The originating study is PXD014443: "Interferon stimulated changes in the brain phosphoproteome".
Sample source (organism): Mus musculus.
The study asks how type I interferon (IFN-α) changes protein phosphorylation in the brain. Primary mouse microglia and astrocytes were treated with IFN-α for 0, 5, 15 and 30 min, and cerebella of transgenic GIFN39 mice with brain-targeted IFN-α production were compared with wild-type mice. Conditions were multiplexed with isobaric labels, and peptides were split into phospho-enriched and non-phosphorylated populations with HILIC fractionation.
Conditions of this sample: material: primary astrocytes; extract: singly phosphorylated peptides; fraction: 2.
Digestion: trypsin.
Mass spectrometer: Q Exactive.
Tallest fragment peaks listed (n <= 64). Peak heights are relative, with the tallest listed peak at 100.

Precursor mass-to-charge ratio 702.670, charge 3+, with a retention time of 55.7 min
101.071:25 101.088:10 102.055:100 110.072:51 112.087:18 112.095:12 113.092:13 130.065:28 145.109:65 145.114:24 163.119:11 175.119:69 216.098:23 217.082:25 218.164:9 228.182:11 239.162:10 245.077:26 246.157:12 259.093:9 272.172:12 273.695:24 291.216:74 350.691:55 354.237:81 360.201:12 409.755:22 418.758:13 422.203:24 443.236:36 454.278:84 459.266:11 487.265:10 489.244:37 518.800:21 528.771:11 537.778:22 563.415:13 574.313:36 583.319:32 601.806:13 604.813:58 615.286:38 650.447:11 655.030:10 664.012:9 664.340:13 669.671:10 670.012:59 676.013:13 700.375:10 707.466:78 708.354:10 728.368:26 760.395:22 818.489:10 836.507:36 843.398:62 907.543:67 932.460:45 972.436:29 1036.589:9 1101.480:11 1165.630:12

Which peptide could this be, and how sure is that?
(itraq4)-TGGEGS(ph)LDEEAEGSK(itraq4)K(itraq4)
Estimated confidence: firm

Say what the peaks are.
mz,ion
102.055,E immonium
145.109,cleaved tag
217.082,internal-DE-CO
218.164,a1
245.077,internal-DE
246.157,b1
259.093,internal-EE
273.695,y2-NH3^2+
291.216,y1
354.237,y4^2+
360.201,b3
409.755,y5-H2O^2+
418.758,y5^2+
454.278,y6^2+
489.244,b4
518.800,y7^2+
563.415,y2
574.313,y8-H2O^2+
583.319,y8^2+
615.286,b6-H3PO4
650.447,y3
670.012,parent-H3PO4^3+
707.466,y4
728.368,b7-H3PO4
760.395,y12-H3PO4^2+
836.507,y5
843.398,b8-H3PO4
907.543,y6
972.436,b9-H3PO4
1036.589,y7
1101.480,b10-H3PO4
1165.630,y8

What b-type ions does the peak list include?
b1, b3 and b4.

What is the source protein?
Paralemmin-3 (Palm3, A2TJV2), residues 560 to 575.

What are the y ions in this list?
y1, y2, y3, y4, y5, y6, y7 and y8.

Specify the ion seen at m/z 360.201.
m/z 360.201, ion b3, the first 3 residues (TGG), charge 1+.